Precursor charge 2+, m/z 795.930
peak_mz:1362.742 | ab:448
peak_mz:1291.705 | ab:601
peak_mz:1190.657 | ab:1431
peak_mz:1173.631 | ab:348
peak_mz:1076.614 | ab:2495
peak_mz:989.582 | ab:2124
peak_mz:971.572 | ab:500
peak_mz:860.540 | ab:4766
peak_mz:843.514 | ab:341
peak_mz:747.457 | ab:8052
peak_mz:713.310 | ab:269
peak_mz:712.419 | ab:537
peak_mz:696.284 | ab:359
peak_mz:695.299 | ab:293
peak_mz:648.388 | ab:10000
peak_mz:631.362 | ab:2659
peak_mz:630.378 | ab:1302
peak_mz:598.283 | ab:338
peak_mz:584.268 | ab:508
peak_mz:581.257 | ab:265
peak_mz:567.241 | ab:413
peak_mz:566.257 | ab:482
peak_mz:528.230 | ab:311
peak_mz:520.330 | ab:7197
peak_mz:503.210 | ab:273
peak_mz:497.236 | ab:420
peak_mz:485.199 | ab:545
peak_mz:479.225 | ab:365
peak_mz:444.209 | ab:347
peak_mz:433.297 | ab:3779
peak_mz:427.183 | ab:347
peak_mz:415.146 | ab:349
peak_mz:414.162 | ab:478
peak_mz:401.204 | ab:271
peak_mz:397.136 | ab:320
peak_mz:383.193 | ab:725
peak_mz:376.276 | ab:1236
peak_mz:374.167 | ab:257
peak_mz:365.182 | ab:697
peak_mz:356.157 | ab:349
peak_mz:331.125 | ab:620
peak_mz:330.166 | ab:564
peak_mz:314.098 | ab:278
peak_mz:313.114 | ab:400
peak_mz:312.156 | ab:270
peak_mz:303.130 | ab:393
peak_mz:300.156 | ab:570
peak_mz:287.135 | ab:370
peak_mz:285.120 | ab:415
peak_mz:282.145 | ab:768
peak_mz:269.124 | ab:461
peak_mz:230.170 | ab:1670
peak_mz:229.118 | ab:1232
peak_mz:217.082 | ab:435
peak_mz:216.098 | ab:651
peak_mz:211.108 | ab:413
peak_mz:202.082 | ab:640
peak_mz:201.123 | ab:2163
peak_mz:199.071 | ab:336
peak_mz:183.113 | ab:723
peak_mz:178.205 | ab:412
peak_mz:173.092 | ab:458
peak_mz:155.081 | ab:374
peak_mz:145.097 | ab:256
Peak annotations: internal AT-CO at 145.10; internal AT-H2O at 155.08; internal AT at 173.09; internal SE-H2O at 199.07; a2 at 201.12; internal NS at 202.08; b2-H2O at 211.11; internal TN at 216.10; internal SE at 217.08; b2 at 229.12; cleaved tag at 230.17; internal ATN-H2O at 269.12; b3-H2O at 282.15; internal TNS-H2O at 285.12; internal ATN at 287.14; b3 at 300.16; internal TNS at 303.13; internal SEL-H2O at 312.16; internal NSE-H2O at 313.11; internal SEL at 330.17; internal NSE at 331.13; internal ATNS at 374.17; y1 at 376.28; b4-H2O at 383.19; b4 at 401.20; y2 at 433.30; internal NSEL at 444.21; b5-H2O at 497.24; y3 at 520.33; b6-H2O at 584.27; y4-H2O at 630.38; y4-NH3 at 631.36; y4 at 648.39; b7-H2O at 713.31; y5 at 747.46; y6-NH3 at 843.51; y6 at 860.54; y7-H2O at 971.57; y7 at 989.58; y8 at 1076.61; y9-NH3 at 1173.63; y9 at 1190.66; y10 at 1291.71; y11 at 1362.74
Proposed peptide: EVATNSELVQSGK[TMT6plex]
Certainty: firm
Mods: a TMT 6/10/11-plex tag on K13
Molecular formula: C64[13C]4H116N17[15N]O25
Share of listed intensity explained: 89%
Measured neutral mass: 1589.845 Da
Order not fixed by the main ion series: E1-V2

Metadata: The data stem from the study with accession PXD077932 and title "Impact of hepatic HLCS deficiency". In terms of species, the sample is from Mus musculus. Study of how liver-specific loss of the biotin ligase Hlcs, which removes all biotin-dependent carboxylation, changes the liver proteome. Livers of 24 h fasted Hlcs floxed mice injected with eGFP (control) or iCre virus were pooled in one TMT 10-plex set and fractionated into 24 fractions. Digestion was done with trypsin. Which instrument and fragmentation? Orbitrap Fusion Lumos and HCD.